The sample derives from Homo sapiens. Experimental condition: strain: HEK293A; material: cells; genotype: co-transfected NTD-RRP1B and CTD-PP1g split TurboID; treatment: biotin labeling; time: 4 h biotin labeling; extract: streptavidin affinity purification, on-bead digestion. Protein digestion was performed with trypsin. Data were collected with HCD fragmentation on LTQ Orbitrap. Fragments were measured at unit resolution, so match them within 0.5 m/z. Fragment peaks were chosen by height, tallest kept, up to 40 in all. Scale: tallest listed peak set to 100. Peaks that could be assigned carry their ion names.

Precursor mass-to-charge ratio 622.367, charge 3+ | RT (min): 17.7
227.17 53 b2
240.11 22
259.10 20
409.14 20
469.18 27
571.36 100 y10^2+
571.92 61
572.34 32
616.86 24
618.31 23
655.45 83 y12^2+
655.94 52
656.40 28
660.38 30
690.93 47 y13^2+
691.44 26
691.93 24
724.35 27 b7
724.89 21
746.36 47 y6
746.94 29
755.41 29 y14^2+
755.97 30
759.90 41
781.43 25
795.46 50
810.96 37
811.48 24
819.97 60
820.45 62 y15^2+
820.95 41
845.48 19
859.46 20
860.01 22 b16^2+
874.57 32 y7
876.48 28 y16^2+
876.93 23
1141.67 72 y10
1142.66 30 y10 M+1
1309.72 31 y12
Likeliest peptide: IIEEAPAPGIKSEVRKK
Est. probability: 99%
PTMs: none
Elemental formula: C83H145N23O25
Monoisotopic mass: 1864.0782 Da
Bonds covered: 9 of 16
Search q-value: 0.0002
Organism: Homo sapiens
Order not shown by the fragments: P6-A7, P8-I10, S12-K16